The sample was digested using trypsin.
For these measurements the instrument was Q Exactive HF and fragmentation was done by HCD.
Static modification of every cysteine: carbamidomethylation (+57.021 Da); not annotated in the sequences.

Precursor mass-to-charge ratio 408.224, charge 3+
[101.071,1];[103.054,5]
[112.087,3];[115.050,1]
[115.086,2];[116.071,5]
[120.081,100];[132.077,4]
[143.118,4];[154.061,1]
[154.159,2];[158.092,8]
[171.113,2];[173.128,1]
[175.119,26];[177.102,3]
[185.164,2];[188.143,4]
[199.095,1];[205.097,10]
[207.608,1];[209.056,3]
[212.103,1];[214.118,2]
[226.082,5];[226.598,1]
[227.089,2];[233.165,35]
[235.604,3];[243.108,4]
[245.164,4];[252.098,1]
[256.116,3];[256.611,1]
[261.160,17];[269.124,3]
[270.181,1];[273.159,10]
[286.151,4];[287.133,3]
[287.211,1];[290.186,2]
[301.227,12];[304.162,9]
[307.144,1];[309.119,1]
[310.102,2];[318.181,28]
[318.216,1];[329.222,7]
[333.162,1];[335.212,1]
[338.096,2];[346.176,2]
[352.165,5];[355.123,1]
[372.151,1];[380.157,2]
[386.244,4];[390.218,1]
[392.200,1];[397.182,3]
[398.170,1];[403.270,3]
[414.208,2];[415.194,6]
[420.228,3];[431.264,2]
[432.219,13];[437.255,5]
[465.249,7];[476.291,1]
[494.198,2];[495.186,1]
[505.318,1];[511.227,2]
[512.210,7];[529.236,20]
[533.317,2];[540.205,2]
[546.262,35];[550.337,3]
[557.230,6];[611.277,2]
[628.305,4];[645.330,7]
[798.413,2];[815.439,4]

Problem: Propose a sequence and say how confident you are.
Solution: FLFGLVNQER
Estimated confidence: 99%

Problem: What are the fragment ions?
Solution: 101.071 imm Q, 112.087 imm R-NH3, 120.081 imm F, 143.118 internal GL-CO, 158.092 y1-NH3, 171.113 internal GL, 175.119 y1, 177.102 internal FG-CO, 205.097 internal FG, 207.608 y3-H2O++, 214.118 internal VN, 233.165 a2, 243.108 internal NQ, 261.160 b2, 270.181 internal GLV, 286.151 y2-H2O, 287.133 y2-NH3, 304.162 y2, 318.181 internal LFG, 372.151 internal NQE, 390.218 b3-H2O, 414.208 y3-H2O, 415.194 y3-NH3, 431.264 internal LFGL, 432.219 y3, 437.255 a4, 465.249 b4, 529.236 y4-NH3, 546.262 y4, 628.305 y5-NH3, 645.330 y5, 798.413 y7-NH3, 815.439 y7

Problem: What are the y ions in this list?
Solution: y1, y2, y3, y4, y5 and y7.